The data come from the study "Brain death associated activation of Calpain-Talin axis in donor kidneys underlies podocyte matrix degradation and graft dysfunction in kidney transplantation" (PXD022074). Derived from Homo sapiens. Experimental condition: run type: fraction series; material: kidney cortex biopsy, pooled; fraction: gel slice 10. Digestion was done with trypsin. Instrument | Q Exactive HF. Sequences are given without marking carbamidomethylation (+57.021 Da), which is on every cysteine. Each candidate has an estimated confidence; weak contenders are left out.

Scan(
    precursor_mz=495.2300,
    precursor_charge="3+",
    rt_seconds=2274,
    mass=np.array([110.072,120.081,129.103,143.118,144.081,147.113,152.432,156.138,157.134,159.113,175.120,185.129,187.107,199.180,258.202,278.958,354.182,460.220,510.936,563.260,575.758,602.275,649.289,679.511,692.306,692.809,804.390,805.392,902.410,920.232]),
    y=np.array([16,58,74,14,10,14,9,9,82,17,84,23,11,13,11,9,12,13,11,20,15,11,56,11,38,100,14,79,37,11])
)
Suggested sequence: VSFCAPDRNFDR, high, 99%
Molecular formula: C63H94N20O20S
Calculated mass: 1482.6674 Da
Source protein: Protein numb homolog (NUMB, P49757)
Neutral mass: 1482.668 Da
Residues whose order the peaks leave open: C4-A5, P6-D7, R8-D11
Explained peaks: immonium F 120.08 | a2 159.11 | y1 175.12 | b2 187.11 | y5^2 354.18 | y7^2 460.22 | y9^2 575.76 | y10^2 649.29 | y11^2 692.81 | y6-H2O 804.39 | y7-NH3 902.41